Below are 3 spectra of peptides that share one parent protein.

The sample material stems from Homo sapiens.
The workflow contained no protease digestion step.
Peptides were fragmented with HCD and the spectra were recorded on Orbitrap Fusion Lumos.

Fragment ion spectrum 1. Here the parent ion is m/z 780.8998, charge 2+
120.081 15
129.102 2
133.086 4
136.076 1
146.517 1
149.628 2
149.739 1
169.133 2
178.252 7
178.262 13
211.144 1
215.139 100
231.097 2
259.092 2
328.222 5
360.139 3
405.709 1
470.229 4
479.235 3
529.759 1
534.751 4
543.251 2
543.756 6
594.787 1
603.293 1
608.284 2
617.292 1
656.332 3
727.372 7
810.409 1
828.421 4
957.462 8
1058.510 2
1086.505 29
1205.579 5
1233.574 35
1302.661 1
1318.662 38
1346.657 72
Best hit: GERAELATEEFLPV
Estimated probability: 0.99
Fragment annotation:
* 215.139 = y2+
* 328.222 = y3+
* 543.251 = b5+
* 656.332 = b6+
* 727.372 = b7+
* 828.421 = b8+
* 957.462 = b9+
* 479.235 = b9++
* 1086.505 = b10+
* 543.756 = b10++
* 1233.574 = b11+
* 617.292 = b11++
* 1346.657 = b12+
* 810.409 = b8-H2O+
* 405.709 = b8-H2O++
* 470.229 = b9-H2O++
* 534.751 = b10-H2O++
* 608.284 = b11-H2O++
* 1058.510 = a10+
* 1205.579 = a11+
* 1318.662 = a12+
* 211.144 = int LP
* 231.097 = int TE
* 259.092 = int EE
* 360.139 = int TEE
* 120.081 = F immonium

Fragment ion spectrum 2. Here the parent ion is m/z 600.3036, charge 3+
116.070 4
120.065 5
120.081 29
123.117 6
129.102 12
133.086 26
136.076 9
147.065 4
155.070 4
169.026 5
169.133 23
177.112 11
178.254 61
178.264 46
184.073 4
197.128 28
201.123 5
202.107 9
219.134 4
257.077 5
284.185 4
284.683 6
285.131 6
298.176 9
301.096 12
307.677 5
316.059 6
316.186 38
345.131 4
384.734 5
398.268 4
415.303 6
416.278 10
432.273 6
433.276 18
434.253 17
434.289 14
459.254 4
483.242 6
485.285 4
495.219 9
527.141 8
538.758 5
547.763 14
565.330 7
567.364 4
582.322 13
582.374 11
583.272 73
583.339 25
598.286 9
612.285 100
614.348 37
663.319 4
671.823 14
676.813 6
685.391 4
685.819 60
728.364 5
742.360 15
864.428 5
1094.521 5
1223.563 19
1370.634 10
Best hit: HGERAELATEEFLPVT
Estimated probability: 0.99
Fragment annotation:
* 120.065 = y1+
* 219.134 = y2+
* 316.186 = y3+
* 864.428 = b8+
* 483.242 = b9++
* 1094.521 = b10+
* 547.763 = b10++
* 1223.563 = b11+
* 612.285 = b11++
* 1370.634 = b12+
* 685.819 = b12++
* 742.360 = b13++
* 201.123 = y2-H2O+
* 298.176 = y3-H2O+
* 538.758 = b10-H2O++
* 676.813 = b12-H2O++
* 120.081 = F immonium

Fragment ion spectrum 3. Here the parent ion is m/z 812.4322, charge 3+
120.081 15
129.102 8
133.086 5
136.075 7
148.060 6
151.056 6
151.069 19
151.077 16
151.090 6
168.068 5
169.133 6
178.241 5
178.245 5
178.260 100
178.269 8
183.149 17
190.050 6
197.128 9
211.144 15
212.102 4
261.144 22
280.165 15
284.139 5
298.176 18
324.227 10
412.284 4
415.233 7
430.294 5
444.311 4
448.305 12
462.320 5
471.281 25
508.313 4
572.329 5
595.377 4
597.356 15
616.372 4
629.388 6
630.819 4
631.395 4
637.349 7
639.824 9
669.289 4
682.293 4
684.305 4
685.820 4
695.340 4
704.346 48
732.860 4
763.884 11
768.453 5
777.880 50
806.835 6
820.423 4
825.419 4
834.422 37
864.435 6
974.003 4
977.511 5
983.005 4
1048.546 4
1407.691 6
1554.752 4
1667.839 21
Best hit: LAHGERAELATEEFLPVTPILE
Estimated probability: 0.99
Fragment annotation:
* 148.060 = y1+
* 261.144 = y2+
* 471.281 = y4+
* 572.329 = y5+
* 768.453 = y7+
* 864.435 = b8+
* 977.511 = b9+
* 1048.546 = b10+
* 639.824 = b12++
* 1407.691 = b13+
* 704.346 = b13++
* 1554.752 = b14+
* 777.880 = b14++
* 1667.839 = b15+
* 834.422 = b15++
* 983.005 = b18++
* 630.819 = b12-H2O++
* 695.340 = b13-H2O++
* 825.419 = b15-H2O++
* 974.003 = b18-H2O++
* 169.133 = int PV-CO
* 183.149 = int LP-CO
* 197.128 = int PV
* 211.144 = int LP
* 280.165 = int PVT-H2O
* 298.176 = int PVT
* 324.227 = int PIL
* 508.313 = int PVTPI
* 120.081 = F immonium

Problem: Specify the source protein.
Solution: 26S proteasome non-ATPase regulatory subunit 2 (PSMD2, Q13200).

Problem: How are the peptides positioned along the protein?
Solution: LAHGERAELATEEFLPVTPILE (874-895), HGERAELATEEFLPVT (876-891), GERAELATEEFLPV (877-890).

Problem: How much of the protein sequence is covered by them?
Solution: 22 of 908 amino acid residues (2%).